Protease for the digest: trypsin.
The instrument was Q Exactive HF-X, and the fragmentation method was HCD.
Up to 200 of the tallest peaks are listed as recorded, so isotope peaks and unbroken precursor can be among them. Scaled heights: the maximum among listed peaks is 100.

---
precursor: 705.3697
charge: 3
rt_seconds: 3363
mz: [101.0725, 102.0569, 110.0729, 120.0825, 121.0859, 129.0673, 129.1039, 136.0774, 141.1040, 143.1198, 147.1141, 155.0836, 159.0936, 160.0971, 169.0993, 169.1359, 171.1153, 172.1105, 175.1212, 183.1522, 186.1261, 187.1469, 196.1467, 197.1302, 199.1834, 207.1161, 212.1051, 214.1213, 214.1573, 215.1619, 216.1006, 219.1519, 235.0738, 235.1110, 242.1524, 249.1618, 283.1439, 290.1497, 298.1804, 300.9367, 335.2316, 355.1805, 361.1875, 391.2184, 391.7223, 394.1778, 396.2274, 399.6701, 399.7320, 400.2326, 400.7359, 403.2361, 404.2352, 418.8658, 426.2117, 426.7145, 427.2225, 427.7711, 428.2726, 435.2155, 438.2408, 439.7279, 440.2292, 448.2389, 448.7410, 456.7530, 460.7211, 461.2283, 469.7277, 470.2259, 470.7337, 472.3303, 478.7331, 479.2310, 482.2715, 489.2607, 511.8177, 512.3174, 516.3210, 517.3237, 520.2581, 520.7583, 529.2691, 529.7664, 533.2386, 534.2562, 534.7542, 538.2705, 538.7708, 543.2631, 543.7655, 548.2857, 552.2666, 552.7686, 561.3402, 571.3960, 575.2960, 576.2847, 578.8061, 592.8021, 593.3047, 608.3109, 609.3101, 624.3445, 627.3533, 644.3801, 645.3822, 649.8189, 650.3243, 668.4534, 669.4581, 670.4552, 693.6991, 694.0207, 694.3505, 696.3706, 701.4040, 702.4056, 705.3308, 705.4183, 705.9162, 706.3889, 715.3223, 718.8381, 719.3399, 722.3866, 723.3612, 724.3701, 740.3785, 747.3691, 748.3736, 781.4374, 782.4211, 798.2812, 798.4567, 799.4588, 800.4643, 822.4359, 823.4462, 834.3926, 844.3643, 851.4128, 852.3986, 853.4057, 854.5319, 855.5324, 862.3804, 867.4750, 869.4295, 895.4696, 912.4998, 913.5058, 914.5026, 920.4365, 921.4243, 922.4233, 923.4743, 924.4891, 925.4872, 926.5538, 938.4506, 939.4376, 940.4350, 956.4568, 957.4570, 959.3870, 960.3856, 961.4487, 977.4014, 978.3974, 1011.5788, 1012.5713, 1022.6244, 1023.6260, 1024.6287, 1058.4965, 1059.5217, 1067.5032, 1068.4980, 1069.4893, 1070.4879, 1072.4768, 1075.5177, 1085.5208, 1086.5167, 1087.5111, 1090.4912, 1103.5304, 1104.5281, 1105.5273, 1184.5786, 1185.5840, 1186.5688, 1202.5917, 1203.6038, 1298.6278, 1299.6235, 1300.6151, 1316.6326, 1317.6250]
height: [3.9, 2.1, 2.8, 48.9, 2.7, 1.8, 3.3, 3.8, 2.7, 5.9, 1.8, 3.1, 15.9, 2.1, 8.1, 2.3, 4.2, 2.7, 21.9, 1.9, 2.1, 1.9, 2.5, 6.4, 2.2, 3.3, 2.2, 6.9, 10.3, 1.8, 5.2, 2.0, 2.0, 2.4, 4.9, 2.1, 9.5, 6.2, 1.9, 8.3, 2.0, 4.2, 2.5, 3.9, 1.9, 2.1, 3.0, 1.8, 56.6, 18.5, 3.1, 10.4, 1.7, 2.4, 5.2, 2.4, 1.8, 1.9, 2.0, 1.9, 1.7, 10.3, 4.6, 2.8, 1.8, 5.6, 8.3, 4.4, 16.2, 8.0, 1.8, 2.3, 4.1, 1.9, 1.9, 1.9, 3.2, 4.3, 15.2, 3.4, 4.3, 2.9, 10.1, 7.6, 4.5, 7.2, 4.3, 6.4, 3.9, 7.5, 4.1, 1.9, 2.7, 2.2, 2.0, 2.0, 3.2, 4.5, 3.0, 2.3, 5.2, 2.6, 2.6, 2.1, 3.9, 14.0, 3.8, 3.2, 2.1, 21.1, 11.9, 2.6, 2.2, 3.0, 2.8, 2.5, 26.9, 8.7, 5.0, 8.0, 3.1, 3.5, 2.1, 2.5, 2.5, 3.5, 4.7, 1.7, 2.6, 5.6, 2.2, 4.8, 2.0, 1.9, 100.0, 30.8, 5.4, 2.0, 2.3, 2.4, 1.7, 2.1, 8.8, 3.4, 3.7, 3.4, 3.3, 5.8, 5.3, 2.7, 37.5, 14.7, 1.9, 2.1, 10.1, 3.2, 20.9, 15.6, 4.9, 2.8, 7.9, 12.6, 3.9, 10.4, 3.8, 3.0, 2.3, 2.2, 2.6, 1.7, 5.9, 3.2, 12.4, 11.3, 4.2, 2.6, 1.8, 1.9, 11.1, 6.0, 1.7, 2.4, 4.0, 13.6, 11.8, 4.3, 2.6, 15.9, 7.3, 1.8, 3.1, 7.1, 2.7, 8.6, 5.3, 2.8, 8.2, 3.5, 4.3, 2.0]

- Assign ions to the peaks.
  175.1212 (y1), 290.1497 (y2), 403.2361 (y3), 516.3210 (y4), 644.3801 (y5), 701.4040 (y6), 798.4567 (y7), 399.7320 (y7^2), 912.4998 (y8), 456.7530 (y8^2), 1011.5788 (y9), 242.1524 (b2), 593.3047 (b5), 740.3785 (b6), 869.4295 (b7), 435.2155 (b7^2), 956.4568 (b8), 478.7331 (b8^2), 1103.5304 (b9), 552.2666 (b9^2), 1202.5917 (b10), 1316.6326 (b11), 627.3533 (y5-NH3), 781.4374 (y7-NH3), 391.2184 (y7-NH3^2), 895.4696 (y8-NH3), 448.2389 (y8-NH3^2), 438.2408 (b4-H2O), 575.2960 (b5-H2O), 576.2847 (b5-NH3), 723.3612 (b6-NH3), 851.4128 (b7-H2O), 852.3986 (b7-NH3), 426.2117 (b7-H2O^2), 938.4506 (b8-H2O), 939.4376 (b8-NH3), 469.7277 (b8-H2O^2), 1085.5208 (b9-H2O), 543.2631 (b9-H2O^2), 1184.5786 (b10-H2O), 1185.5840 (b10-NH3), 592.8021 (b10-H2O^2), 1298.6278 (b11-H2O), 1299.6235 (b11-NH3), 649.8189 (b11-H2O^2), 101.0725 (a1), 214.1573 (a2), 155.0836 (internal-PG), 186.1261 (internal-VN-CO), 207.1161 (internal-SF-CO), 212.1051 (internal-NP), 214.1213 (internal-VN), 235.1110 (internal-SF), 283.1439 (internal-PGQ), 396.2274 (internal-PGQL), 624.3445 (internal-PGQLID), 102.0569 (imm(E)), 110.0729 (imm(H)), 120.0825 (imm(F)), 121.0859 (imm(F) M+1), 215.1619 (a2 M+1), 391.7223 (y7-NH3^2 M+1), 400.2326 (y7^2 M+1), 400.7359 (y7^2 M+2), 426.7145 (b7-H2O^2 M+1), 448.7410 (y8-NH3^2 M+1), 470.2259 (b8-H2O^2 M+1), 479.2310 (b8^2 M+1), 517.3237 (y4 M+1), 543.7655 (b9-H2O^2 M+1), 552.7686 (b9^2 M+1), 645.3822 (y5 M+1), 650.3243 (b11-H2O^2 M+1), 702.4056 (y6 M+1), 724.3701 (b6-NH3 M+1), 799.4588 (y7 M+1), 800.4643 (y7 M+2), 853.4057 (b7-NH3 M+1), 913.5058 (y8 M+1), 914.5026 (y8 M+2), 940.4350 (b8-NH3 M+1), 957.4570 (b8 M+1), 1086.5167 (b9-H2O M+1), 1087.5111 (b9-H2O M+2), 1104.5281 (b9 M+1), 1105.5273 (b9 M+2), 1203.6038 (b10 M+1), 1317.6250 (b11 M+1)

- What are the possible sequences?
  QIVDHFESFVNPGQLIDR (prob. 99%)

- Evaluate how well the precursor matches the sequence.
  Error in ppm: +13.2 (calculated m/z 705.3604).